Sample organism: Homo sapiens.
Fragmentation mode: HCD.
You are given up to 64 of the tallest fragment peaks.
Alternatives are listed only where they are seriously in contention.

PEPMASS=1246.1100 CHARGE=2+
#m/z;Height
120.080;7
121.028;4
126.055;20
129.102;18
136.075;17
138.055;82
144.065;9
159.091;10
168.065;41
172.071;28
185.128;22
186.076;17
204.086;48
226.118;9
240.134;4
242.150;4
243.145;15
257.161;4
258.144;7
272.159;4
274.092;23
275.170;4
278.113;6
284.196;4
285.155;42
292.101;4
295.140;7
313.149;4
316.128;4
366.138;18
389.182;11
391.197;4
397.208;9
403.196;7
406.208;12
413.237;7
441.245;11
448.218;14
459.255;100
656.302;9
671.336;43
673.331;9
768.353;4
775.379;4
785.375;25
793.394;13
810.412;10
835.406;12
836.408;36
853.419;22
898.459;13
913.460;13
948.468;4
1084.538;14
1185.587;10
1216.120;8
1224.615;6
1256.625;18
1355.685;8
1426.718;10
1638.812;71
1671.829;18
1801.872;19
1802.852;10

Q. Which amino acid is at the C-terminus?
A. K = lysine.

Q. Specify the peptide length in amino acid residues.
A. 21 residues long.

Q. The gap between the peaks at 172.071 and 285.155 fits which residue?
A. The observed gap, 113.084, agrees with the residue mass of leucine or isoleucine (L/I), 113.084.

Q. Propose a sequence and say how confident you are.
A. [Carbamyl]-QLYNKYPDAVATWLNPDPSQK
P(correct): 0.90

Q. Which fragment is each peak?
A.
459.26	y4
1638.81	y15
671.34	y6
285.16	b2
172.07	b1
785.38	y7
853.42	b6
1801.87	y16
129.10	y1-H2O
1256.63	y11
136.08	imm Y
243.15	int(NK)
1084.54	y9
448.22	b3
898.46	y8
835.41	b6-H2O
406.21	int(YNK)
441.25	y4-H2O
1185.59	y10
1426.72	y13
159.09	imm W
673.33	b5-NH3
1355.69	y12
295.14	int(PSQ-H2O)
258.14	y2-NH3
278.11	int(YN)
313.15	int(PSQ)
275.17	y2
768.35	y7-NH3
257.16	a2
391.20	int(LYN)
272.16	int(VAT)
242.15	int(AVA)

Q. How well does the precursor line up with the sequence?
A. Theoretical m/z 1246.1162; mass error -5.0 ppm.

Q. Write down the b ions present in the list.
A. b1, b2, b3 and b6.